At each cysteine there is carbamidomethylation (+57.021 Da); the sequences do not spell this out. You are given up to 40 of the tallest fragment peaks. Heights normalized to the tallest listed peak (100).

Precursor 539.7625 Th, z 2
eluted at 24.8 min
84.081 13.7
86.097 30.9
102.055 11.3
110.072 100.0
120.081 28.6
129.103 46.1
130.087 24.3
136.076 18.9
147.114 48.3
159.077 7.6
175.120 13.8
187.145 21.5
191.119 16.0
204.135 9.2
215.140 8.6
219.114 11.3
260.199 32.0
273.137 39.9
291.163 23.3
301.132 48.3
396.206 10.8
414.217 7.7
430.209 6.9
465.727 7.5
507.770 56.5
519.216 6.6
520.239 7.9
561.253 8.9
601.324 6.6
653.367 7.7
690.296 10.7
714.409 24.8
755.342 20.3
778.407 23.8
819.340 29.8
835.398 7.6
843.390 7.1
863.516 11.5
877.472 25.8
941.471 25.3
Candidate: HYLM(ox)EEIK
P(correct): 99%
Other possibilities: nothing close
Elemental formula: C48H75N11O15S
Calculated mass: 1077.5165 Da
Precursor error: -5.6 ppm
Share of listed intensity explained: 77%
Bond coverage: 7 of 7
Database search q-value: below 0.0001
Residues the ladder does not order: none
Peak labels:
84.081 13.7 immonium K-NH3
86.097 30.9 immonium L/I
102.055 11.3 immonium E
110.072 100.0 immonium H
120.081 28.6 unassigned
129.103 46.1 y1-H2O
130.087 24.3 y1-NH3
136.076 18.9 immonium Y
147.114 48.3 y1
159.077 7.6 unassigned
175.120 13.8 unassigned
187.145 21.5 unassigned
191.119 16.0 unassigned
204.135 9.2 unassigned
215.140 8.6 unassigned
219.114 11.3 unassigned
260.199 32.0 y2
273.137 39.9 a2
291.163 23.3 unassigned
301.132 48.3 b2
396.206 10.8 b3-H2O
414.217 7.7 b3
430.209 6.9 unassigned
465.727 7.5 unassigned
507.770 56.5 p-CH4SO²⁺
519.216 6.6 internal LM(ox)EE
520.239 7.9 unassigned
561.253 8.9 b4
601.324 6.6 y5-CH4SO
653.367 7.7 unassigned
690.296 10.7 b5
714.409 24.8 y6-CH4SO
755.342 20.3 b6-CH4SO
778.407 23.8 y6
819.340 29.8 b6
835.398 7.6 unassigned
843.390 7.1 unassigned
863.516 11.5 unassigned
877.472 25.8 y7-CH4SO
941.471 25.3 y7

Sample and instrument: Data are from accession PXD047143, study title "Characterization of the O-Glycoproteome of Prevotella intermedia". The sample material stems from Prevotella intermedia ATCC 25611 = DSM 20706. Conditions of this sample: strain: ATCC 25611. Digest: trypsin. Spectrometer: Orbitrap Fusion Lumos.